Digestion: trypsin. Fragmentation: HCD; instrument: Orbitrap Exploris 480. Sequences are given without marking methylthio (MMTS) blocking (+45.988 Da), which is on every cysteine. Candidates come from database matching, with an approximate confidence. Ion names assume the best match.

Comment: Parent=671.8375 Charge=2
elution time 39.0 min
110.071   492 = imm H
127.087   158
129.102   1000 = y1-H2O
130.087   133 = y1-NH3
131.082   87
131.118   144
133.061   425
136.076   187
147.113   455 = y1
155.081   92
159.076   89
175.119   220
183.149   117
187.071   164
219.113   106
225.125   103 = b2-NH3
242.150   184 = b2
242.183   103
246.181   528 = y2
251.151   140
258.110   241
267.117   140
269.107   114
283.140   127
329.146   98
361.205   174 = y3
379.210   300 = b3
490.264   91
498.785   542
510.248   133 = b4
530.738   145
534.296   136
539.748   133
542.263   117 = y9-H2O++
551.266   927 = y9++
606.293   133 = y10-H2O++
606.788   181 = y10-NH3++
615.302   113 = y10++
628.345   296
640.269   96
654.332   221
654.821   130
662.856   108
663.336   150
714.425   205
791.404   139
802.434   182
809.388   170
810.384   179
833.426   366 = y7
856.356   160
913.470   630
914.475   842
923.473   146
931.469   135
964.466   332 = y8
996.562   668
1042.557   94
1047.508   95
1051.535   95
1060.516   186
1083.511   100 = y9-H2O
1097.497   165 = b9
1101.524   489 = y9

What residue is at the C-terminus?
It is lysine (K).

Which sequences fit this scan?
{"LQHMTLEEDVK": 0.99}

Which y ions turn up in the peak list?
y1, y2, y3, y7, y8, y9 and y10.

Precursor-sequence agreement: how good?
The error is +0.4 ppm, given a calculated m/z of 671.8372.

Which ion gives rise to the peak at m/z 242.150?
Peak m/z 242.150 -> b2: the first 2 residues (LQ), charge 1+.

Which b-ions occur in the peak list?
b2, b3, b4 and b9.